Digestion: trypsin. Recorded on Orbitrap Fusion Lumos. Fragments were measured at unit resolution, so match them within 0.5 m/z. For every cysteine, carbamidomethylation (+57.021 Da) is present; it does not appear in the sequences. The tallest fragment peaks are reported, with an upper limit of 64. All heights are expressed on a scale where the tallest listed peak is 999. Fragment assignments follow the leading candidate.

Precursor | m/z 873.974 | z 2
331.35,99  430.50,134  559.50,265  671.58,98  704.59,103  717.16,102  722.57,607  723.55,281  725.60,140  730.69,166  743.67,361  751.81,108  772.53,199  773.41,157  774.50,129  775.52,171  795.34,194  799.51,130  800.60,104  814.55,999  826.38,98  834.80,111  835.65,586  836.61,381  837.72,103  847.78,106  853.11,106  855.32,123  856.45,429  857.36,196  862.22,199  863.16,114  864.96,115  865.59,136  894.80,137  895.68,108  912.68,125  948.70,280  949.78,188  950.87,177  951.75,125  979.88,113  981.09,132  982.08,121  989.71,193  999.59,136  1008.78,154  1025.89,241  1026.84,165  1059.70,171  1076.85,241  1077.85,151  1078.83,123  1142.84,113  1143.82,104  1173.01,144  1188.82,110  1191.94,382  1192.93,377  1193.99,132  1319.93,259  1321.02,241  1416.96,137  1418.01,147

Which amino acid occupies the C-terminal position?
Arginine, symbol R.

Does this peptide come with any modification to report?
Modifications to report: none.

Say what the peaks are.
331.35	y3
430.50	y4
559.50	y5
671.58	b7
704.59	y6-H2O
717.16	y12^2+
722.57	y6
723.55	y6 M+1
799.51	b8
835.65	y7
836.61	y7 M+1
912.68	b9
948.70	y8
949.78	y8 M+1
1008.78	b10-NH3
1025.89	b10
1026.84	b10 M+1
1076.85	y9
1077.85	y9 M+1
1188.82	b11
1191.94	y10
1319.93	y11
1321.02	y11 M+1
1416.96	b13
1418.01	b13 M+1

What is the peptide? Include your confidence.
LGGSLQDQIIYEVGVR
Posterior probability: 99%